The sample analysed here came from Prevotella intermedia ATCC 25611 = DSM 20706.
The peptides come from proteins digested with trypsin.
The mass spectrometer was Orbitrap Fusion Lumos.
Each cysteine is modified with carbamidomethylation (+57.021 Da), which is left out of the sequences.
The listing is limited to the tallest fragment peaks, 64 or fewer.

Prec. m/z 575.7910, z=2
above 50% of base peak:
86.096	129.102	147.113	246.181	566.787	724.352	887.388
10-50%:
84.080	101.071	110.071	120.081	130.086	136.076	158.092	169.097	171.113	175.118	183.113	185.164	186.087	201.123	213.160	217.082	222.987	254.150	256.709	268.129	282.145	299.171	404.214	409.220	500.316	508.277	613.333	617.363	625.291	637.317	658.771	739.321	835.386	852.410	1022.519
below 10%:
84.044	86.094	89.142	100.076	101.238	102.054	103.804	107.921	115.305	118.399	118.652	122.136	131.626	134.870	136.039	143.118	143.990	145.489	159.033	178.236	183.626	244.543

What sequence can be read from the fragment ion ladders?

In neutral form, the 2+ precursor at m/z 575.7910 has a mass of 1149.567 Da.

Here is the y series, read from the C-terminus and starting from water plus a proton (19.018):
y1 147.113: +128.095 = K
y2 246.181: +99.068 = V
y4 508.277: +262.096 = a gap that could be D + F, or M + M
y5 637.317: +129.040 = E
y6 724.352: +87.035 = S
y7 852.410: +128.058 = Q
y9 1022.519: +170.109 = a gap that could be A + V, or G + L/I
Going from the last y ion to the whole peptide (MH+): 128.06 = Q

Beginning at a proton (1.007), read the b ions from the N-terminus:
b2 186.087: +185.080 = a gap that could be A + N, or G + Q
b3 299.171: +113.084 = L/I

The complement of y 1022.519 lies 57.02 from b 186.087: G

So far the sequence reads QGLQSE(262.096 Da)VK, with masses in place of the unread parts. Leu and Ile weigh the same, so both are written L.

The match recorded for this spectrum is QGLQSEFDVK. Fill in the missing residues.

FD accounts for the 262.096 gap (calc. 262.095).
The whole peptide comes to 1149.567 Da, against 1149.567 measured.

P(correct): 0.99
Matched peaks: 84.044 = immonium E-H2O | 84.080 = immonium K-NH3 | 86.096 = immonium L/I | 101.071 = a1 | 102.054 = immonium E | 120.081 = immonium F | 129.102 = y1-H2O | 130.086 = y1-NH3 | 143.118 = int. GL-CO | 147.113 = y1 | 158.092 = a2 | 171.113 = int. GL | 186.087 = b2 | 217.082 = int. SE | 246.181 = y2 | 282.145 = b3-NH3 | 299.171 = b3 | 409.220 = b4-H2O | 508.277 = y4 | 566.787 = parent-H2O(2+) | 625.291 = b6-H2O | 637.317 = y5 | 724.352 = y6 | 835.386 = y7-NH3 | 852.410 = y7 | 887.388 = b8-H2O | 1022.519 = y9